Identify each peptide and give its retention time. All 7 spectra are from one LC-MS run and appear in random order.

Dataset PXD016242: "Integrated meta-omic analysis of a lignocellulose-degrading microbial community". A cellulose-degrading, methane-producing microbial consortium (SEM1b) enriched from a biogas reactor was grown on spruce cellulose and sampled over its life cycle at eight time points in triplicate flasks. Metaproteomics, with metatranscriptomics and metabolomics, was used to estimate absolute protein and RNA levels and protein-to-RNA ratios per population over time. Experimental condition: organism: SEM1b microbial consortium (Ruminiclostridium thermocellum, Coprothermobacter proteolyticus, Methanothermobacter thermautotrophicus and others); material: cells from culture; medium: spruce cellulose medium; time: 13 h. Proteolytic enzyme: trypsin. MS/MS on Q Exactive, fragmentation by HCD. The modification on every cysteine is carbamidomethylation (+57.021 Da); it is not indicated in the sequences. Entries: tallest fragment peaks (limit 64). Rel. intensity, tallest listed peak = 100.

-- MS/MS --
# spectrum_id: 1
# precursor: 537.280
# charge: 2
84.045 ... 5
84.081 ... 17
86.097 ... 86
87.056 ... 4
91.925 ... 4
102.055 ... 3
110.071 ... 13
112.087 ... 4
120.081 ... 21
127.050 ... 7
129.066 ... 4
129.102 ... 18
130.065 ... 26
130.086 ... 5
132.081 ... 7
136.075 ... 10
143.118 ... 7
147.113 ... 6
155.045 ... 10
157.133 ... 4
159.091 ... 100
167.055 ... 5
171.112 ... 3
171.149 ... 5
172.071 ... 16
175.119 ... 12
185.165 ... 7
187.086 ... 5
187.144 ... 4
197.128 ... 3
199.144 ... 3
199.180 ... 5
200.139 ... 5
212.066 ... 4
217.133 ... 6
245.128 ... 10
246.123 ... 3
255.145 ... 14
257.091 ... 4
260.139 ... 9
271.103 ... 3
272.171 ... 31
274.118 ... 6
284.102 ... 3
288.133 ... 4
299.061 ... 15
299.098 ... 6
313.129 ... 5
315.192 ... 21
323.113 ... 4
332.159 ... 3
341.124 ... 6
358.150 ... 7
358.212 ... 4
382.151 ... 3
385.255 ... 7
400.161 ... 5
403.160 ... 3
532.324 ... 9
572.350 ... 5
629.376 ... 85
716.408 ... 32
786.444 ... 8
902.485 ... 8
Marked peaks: {"L/I immonium": 86.097, "N immonium": 87.056, "R-NH3 immonium": 112.087, "F immonium": 120.081, "b2-NH3": 155.045, "W immonium": 159.091, "b2": 172.071, "y1": 175.119, "int(PF-CO)": 217.133, "int(PF)": 245.128, "int(WS-CO)": 246.123, "y2-NH3": 255.145, "y2": 272.171, "int(WS)": 274.118, "y5++": 315.192, "int(SPF)": 332.159, "b3-NH3": 341.124, "b3": 358.150, "int(PFI)": 358.212, "y3": 385.255, "y4": 532.324, "y5": 629.376, "y6": 716.408, "y7": 902.485}
Proposed peptide: GNWSPFIPR [secure]
RT: 28.7 min

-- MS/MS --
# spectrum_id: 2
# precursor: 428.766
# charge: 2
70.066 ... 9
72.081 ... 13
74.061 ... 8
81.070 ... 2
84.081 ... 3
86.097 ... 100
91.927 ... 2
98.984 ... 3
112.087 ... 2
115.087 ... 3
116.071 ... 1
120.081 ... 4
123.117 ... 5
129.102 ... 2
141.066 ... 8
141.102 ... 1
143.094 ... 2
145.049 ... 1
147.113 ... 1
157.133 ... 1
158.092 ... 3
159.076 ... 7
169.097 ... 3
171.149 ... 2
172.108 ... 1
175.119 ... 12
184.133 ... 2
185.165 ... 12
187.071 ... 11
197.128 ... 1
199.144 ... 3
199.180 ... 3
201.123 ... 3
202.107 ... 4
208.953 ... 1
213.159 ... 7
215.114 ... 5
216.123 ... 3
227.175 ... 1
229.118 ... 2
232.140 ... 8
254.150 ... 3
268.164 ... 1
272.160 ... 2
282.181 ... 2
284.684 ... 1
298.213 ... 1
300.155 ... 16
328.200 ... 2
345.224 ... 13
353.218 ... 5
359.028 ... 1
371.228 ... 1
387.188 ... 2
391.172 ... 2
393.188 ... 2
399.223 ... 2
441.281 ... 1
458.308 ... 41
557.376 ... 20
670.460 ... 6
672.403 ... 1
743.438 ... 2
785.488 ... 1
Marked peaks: {"V immonium": 72.081, "L/I immonium": 86.097, "R-NH3 immonium": 112.087, "y1-NH3": 158.092, "a2": 159.076, "y1": 175.119, "int(LV-CO)": 185.165, "b2": 187.071, "int(LL-CO)": 199.180, "int(DL-CO)": 201.123, "int(LV)": 213.159, "y2-NH3": 215.114, "int(LL)": 227.175, "int(DL)": 229.118, "y2": 232.140, "a3": 272.160, "b3": 300.155, "y3-NH3": 328.200, "y3": 345.224, "a4": 371.228, "b4": 399.223, "y4-NH3": 441.281, "y4": 458.308, "y5": 557.376, "y6": 670.460, "y7": 785.488}
Proposed peptide: ADLVLLGR [secure]
RT: 25.6 min

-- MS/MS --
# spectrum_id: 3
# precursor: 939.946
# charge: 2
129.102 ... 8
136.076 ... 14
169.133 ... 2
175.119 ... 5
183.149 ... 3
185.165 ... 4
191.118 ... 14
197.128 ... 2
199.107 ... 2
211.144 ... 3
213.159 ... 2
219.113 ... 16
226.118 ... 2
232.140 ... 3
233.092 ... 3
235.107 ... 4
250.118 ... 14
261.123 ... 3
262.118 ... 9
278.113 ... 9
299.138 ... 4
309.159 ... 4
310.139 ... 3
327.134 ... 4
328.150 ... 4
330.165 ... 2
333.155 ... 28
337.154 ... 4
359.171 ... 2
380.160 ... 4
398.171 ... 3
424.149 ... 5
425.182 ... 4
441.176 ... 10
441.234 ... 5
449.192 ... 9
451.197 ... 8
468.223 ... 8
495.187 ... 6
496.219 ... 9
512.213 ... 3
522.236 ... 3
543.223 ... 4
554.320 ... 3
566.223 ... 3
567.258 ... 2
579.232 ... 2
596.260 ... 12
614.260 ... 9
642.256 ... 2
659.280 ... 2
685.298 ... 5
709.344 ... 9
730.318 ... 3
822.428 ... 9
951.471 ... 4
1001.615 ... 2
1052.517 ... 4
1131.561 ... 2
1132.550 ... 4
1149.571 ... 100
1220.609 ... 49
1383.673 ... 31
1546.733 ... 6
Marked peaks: {"Y immonium": 136.076, "y1": 175.119, "a2": 191.118, "int(PT)": 199.107, "b2": 219.113, "y2": 232.140, "int(YA)": 235.107, "int(NY-CO)": 250.118, "int(FN)": 262.118, "int(NY)": 278.113, "int(YY-CO)": 299.138, "int(PTE-H2O)": 310.139, "int(YY)": 327.134, "int(PTE)": 328.150, "b3": 333.155, "int(YYA)": 398.171, "int(FNY)": 425.182, "int(NYY)": 441.176, "int(PTEI)": 441.234, "y4": 449.192, "a4": 468.223, "b4": 496.219, "int(NYYA)": 512.213, "int(PTEII)": 554.320, "y5-NH3": 579.232, "y5": 596.260, "b5-NH3": 642.256, "b5": 659.280, "y6": 709.344, "b6": 730.318, "y7": 822.428, "y8": 951.471, "y9": 1052.517, "y10-H2O": 1131.561, "y10-NH3": 1132.550, "y10": 1149.571, "y11": 1220.609, "y12": 1383.673, "y13": 1546.733}
Proposed peptide: AFNYYAPTEIIFGCGR [secure]
RT: 47.8 min

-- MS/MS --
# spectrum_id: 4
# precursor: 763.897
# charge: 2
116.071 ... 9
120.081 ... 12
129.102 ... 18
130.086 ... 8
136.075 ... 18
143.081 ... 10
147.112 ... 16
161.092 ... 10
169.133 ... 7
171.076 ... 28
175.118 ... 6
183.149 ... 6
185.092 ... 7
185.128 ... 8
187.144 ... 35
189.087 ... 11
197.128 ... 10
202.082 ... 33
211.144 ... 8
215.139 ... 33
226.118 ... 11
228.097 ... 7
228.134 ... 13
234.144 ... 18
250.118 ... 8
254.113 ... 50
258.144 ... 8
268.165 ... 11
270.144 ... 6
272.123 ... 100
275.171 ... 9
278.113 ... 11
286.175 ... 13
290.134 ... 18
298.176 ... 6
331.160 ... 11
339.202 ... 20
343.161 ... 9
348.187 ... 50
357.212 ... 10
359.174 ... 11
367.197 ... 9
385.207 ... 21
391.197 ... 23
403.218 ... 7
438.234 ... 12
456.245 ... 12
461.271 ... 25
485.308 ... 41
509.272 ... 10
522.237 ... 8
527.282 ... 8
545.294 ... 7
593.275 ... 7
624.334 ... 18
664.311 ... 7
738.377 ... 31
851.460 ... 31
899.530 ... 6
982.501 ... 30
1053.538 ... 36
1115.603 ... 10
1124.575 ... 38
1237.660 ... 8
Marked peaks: {"y1-H2O": 129.102, "y1-NH3": 130.086, "Y immonium": 136.075, "int(AA)": 143.081, "y1": 147.112, "a2": 161.092, "b2-H2O": 171.076, "int(LA)": 185.128, "int(TL-CO)": 187.144, "b2": 189.087, "int(TL-H2O)": 197.128, "int(NS)": 202.082, "int(TL)": 215.139, "int(IN)": 228.134, "y2": 234.144, "int(NY-CO)": 250.118, "int(TLA-H2O)": 268.165, "b3-H2O": 272.123, "int(NY)": 278.113, "int(TLA)": 286.175, "b3": 290.134, "y3-NH3": 331.160, "y3": 348.187, "int(TLAA)": 357.212, "int(MIN)": 359.174, "b4-H2O": 385.207, "int(INY)": 391.197, "b4": 403.218, "b5-H2O": 456.245, "y4": 461.271, "int(MINY)": 522.237, "b6": 545.294, "y5": 624.334, "y6": 738.377, "y7": 851.460, "y8": 982.501, "y9": 1053.538, "y10": 1124.575, "y11": 1237.660}
Proposed peptide: STTLAAMINYINSK [secure]
RT: 40.9 min

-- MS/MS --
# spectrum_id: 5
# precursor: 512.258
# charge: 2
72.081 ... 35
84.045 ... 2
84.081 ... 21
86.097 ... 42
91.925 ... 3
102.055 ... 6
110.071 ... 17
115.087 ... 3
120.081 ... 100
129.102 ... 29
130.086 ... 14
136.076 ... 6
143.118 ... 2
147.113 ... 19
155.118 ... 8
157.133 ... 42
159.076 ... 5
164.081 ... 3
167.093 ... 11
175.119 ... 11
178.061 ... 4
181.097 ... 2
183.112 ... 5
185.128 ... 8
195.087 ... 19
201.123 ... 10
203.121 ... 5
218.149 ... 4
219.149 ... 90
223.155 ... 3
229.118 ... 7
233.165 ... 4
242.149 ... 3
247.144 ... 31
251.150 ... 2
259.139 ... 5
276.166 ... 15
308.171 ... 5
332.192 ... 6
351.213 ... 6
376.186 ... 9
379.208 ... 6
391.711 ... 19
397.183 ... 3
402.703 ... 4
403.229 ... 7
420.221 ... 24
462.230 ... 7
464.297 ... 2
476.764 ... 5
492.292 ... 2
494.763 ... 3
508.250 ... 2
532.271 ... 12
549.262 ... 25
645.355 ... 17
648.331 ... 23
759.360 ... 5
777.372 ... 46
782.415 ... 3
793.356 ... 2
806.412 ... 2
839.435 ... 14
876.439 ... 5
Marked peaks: {"V immonium": 72.081, "E-H2O immonium": 84.045, "E immonium": 102.055, "F immonium": 120.081, "y1": 175.119, "int(VE-CO)": 201.123, "a2": 219.149, "int(VE)": 229.118, "b2": 247.144, "y2-NH3": 259.139, "y2": 276.166, "b3": 376.186, "y4": 462.230, "y5": 549.262, "y6": 648.331, "y7-H2O": 759.360, "y7": 777.372, "y8": 876.439}
Proposed peptide: FVEVSGETR [secure]
RT: 13.0 min

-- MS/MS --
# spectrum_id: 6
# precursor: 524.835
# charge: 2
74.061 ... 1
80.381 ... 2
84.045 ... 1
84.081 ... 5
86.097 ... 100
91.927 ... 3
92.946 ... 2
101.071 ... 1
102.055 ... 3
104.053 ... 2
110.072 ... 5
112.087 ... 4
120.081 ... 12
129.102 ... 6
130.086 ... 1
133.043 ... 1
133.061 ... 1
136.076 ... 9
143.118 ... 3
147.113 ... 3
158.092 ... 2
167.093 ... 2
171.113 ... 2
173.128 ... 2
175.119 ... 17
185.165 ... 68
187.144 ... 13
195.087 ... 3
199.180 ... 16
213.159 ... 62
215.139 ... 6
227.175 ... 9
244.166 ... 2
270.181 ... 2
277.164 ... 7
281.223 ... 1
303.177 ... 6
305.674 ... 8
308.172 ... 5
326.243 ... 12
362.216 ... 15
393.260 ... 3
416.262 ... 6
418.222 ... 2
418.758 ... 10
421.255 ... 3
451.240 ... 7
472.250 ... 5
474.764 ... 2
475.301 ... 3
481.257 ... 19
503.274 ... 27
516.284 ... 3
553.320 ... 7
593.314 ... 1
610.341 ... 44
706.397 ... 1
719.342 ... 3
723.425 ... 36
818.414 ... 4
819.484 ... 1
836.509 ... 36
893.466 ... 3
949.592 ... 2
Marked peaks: {"Q-NH3 immonium": 84.045, "L/I immonium": 86.097, "Q immonium": 101.071, "H immonium": 110.072, "R-NH3 immonium": 112.087, "int(LG-CO)": 143.118, "y1-NH3": 158.092, "int(GH-CO)": 167.093, "int(LG)": 171.113, "y1": 175.119, "a2": 185.165, "int(GH)": 195.087, "int(II-CO)": 199.180, "b2": 213.159, "int(II)": 227.175, "y4++": 277.164, "y2": 303.177, "y5++": 305.674, "int(LGH)": 308.172, "b3": 326.243, "y6++": 362.216, "y3": 416.262, "y7++": 418.758, "int(ILGH)": 421.255, "y8++": 475.301, "y4": 553.320, "y5-NH3": 593.314, "y5": 610.341, "y6-NH3": 706.397, "y6": 723.425, "y7-NH3": 819.484, "y7": 836.509, "y8": 949.592}
Proposed peptide: VIILGHLQR [secure]
RT: 17.6 min

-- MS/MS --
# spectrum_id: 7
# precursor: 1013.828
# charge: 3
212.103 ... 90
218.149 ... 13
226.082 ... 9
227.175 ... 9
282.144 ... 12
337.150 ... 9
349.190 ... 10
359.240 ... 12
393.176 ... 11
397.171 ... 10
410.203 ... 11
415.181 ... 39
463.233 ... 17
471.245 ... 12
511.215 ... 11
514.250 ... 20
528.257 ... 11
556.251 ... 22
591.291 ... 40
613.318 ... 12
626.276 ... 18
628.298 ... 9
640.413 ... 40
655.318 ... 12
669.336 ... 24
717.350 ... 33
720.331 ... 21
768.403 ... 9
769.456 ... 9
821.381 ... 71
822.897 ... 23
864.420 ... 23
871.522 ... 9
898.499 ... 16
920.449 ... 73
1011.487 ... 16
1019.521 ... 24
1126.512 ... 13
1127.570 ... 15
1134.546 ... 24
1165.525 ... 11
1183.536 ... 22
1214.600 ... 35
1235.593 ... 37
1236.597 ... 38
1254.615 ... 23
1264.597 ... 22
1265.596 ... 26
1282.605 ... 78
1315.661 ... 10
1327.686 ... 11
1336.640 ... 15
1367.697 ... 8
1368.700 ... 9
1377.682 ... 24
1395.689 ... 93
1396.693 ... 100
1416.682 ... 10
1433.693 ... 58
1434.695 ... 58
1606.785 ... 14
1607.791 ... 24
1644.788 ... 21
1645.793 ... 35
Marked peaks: {"int(PN)": 212.103, "y2": 218.149, "b2-H2O": 226.082, "y3": 349.190, "int(PNPT)": 410.203, "int(PTTD)": 415.181, "y4": 463.233, "b5-H2O": 511.215, "int(PTTDV)": 514.250, "y6": 591.291, "int(PTTDVV)": 613.318, "int(PNPTTD)": 626.276, "b6": 628.298, "y14++": 717.350, "y7": 720.331, "y8": 821.381, "y16++": 822.897, "b8": 864.420, "y9": 920.449, "b9": 1011.487, "y10": 1019.521, "b10": 1126.512, "y11": 1134.546, "b11-H2O": 1165.525, "b11": 1183.536, "y12": 1235.593, "y12 isotope": 1236.597, "a12": 1254.615, "b12-H2O": 1264.597, "b12-H2O isotope": 1265.596, "b12": 1282.605, "y13": 1336.640, "a13": 1367.697, "a13 isotope": 1368.700, "b13-H2O": 1377.682, "b13": 1395.689, "b13 isotope": 1396.693, "y14": 1433.693, "y14 isotope": 1434.695, "b15": 1606.785, "b15 isotope": 1607.791, "y16": 1644.788, "y16 isotope": 1645.793}
Proposed peptide: ENGVEVVHFDGVIPNPTTDVVTEGANMAK [secure]
RT: 41.6 min